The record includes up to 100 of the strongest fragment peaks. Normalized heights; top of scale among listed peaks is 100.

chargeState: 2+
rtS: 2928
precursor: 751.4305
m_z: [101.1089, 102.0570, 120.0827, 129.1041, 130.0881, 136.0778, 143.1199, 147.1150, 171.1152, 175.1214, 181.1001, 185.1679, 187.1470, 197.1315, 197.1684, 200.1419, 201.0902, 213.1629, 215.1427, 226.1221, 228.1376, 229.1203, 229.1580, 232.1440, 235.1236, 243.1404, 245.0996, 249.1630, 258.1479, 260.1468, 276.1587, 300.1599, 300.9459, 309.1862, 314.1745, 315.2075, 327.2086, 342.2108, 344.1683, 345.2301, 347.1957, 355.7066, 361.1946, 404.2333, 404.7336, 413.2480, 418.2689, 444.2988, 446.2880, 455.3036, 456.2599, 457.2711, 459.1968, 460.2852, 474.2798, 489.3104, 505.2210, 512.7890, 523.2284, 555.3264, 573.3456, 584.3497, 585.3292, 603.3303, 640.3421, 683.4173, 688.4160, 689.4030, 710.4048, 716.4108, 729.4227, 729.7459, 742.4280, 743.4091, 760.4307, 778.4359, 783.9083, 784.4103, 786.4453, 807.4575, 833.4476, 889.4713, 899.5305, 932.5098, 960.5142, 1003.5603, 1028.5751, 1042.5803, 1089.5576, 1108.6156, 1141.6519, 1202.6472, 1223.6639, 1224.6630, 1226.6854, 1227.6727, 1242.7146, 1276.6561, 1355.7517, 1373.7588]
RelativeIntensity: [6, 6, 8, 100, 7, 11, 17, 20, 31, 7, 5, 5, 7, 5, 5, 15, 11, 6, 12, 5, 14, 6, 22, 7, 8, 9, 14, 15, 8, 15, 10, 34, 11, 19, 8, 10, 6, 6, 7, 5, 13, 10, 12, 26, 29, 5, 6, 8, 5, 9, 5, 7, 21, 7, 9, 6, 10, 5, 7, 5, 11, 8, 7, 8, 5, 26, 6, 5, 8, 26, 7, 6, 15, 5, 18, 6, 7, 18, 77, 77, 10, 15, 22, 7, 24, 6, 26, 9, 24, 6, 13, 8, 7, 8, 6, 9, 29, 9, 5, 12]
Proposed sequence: KMTIELPGTALAEK
Assignment confidence: 99%
Mods: none | Chemical formula: C66H116N16O21S | Calculated monoisotopic mass: 1500.8222 Da | Backbone bonds with an ion: 11 of 13 | Source protein: Oxidoreductase (CKN69_08000, A0A7Z8G4S7) | Protein positions: 250-263 | Stretches of unproven order: G8-A10
Peak assignments: 147.1150 (y1) | 276.1587 (y2) | 347.1957 (y3) | 460.2852 (y4) | 689.4030 (y7) | 786.4453 (y8) | 899.5305 (y9) | 1028.5751 (y10) | 1141.6519 (y11) | 1242.7146 (y12) | 1373.7588 (y13) | 260.1468 (b2) | 361.1946 (b3) | 474.2798 (b4) | 603.3303 (b5) | 716.4108 (b6) | 1042.5803 (b10) | 1226.6854 (b12) | 1355.7517 (b13) | 129.1041 (y1-H2O) | 130.0881 (y1-NH3) | 258.1479 (y2-H2O) | 344.1683 (b3-NH3) | 512.7890 (b10-H2O²⁺) | 101.1089 (a1) | 446.2880 (a4) | 688.4160 (a6) | 742.4280 (p-H2O²⁺) | 314.1745 (internal LAE) | 457.2711 (internal TIEL) | 102.0570 (imm. E)
Probable co-eluting peptide: KNLVEVPM[+15.9949]VDSTIPHEVIGR, charge 3, m/z 750.42; its peaks: 175.1214 (y1) | 232.1440 (y2) | 345.2301 (y3) | 444.2988 (y4) | 455.3036 (b4) | 573.3456 (y5) | 584.3497 (b5) | 683.4173 (b6) | 710.4048 (y6) | 807.4575 (y7)

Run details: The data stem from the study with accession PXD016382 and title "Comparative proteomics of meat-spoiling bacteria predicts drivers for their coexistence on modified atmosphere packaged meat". The digest was prepared with trypsin. Data were collected with HCD fragmentation on Q Exactive HF-X.